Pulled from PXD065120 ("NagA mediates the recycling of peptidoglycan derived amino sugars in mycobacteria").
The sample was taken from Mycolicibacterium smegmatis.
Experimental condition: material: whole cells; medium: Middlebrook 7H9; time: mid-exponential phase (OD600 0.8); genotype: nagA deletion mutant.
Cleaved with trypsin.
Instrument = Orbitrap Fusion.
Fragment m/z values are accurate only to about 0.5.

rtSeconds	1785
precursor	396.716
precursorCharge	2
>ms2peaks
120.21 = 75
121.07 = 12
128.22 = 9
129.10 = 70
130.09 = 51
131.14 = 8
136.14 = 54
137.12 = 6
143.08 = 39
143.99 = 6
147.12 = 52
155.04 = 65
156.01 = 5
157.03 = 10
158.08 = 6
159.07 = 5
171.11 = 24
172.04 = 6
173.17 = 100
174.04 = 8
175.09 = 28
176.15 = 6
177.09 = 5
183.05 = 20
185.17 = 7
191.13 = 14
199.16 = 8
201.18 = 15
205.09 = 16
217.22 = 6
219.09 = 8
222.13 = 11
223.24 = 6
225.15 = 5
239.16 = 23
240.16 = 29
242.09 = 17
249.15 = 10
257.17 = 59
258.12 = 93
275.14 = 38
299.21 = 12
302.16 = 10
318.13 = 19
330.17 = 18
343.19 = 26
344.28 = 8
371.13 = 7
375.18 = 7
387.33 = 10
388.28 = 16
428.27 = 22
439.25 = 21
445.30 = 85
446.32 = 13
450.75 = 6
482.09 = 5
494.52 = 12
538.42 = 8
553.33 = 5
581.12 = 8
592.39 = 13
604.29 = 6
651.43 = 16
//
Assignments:
120.21: imm F
129.10: y1-H2O
147.12: y1
173.17: a2
183.05: b2-H2O
201.18: b2
257.17: y2-H2O
275.14: y2
330.17: b3-H2O
388.28: y3
428.27: y4-NH3
445.30: y4
446.32: y4 M+1
592.39: y5
Likeliest peptide: EAFGIQK
Match probability: 99%
Mods: none
Theoretical neutral mass: 791.4178 Da
Cleavages seen: 5 of 6
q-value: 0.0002
Protein match: Putative Rieske 2Fe-2S iron-sulfur protein MSMEG_6410/MSMEI_6242 (MSMEG_6410, A0R635)
Position in protein: 194-200
Species: Mycolicibacterium smegmatis
Neutral mass: 791.417 Da
Order taken from the database: E1-A2